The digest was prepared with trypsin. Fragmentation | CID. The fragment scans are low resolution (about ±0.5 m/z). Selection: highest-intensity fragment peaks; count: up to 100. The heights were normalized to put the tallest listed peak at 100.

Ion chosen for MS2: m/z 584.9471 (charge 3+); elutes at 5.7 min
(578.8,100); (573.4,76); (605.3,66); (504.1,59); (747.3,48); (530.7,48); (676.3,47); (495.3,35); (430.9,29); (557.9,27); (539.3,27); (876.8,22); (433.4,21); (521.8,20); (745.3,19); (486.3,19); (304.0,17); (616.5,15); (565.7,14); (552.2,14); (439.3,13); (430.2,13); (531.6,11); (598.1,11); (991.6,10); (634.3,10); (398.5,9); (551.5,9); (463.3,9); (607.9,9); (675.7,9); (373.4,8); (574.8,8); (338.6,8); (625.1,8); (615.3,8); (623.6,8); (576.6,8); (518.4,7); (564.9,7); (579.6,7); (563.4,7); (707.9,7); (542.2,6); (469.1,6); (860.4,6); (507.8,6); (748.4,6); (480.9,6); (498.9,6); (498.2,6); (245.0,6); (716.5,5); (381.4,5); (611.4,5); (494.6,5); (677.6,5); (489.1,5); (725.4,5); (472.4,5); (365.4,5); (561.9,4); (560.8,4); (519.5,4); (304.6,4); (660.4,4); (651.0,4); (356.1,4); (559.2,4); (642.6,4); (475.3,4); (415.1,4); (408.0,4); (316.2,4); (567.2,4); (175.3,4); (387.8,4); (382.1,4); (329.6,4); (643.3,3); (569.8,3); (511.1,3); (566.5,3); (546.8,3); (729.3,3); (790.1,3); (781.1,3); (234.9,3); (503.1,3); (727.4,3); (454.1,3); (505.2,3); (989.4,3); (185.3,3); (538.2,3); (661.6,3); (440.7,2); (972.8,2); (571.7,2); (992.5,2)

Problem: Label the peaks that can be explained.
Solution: 304.0 y2, 433.4 y3, 605.3 y5, 676.3 y6, 338.6 y6++, 747.3 y7, 991.6 y9, 634.3 y11++, 486.3 b2, 615.3 b3, 539.3 b7++, 574.8 b8++, 745.3 b4-NH3, 565.7 b8-H2O++, 616.5 b9-H2O++, 504.1 y4 or b6++, 530.7 b7-H2O++ or b7-NH3++, 578.8 precursor-H2O+++, 748.4 y7 isotope, 992.5 y9 isotope

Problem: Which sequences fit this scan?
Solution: QK[+229.1629]EM[+15.9949]DEAATAEER
Estimated confidence: near certain, 99%

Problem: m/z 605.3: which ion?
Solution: The ion y5 accounts for m/z 605.3: the last 5 residues (TAEER), charge 1+.

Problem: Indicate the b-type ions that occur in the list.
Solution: b2, b3, b7 and b8.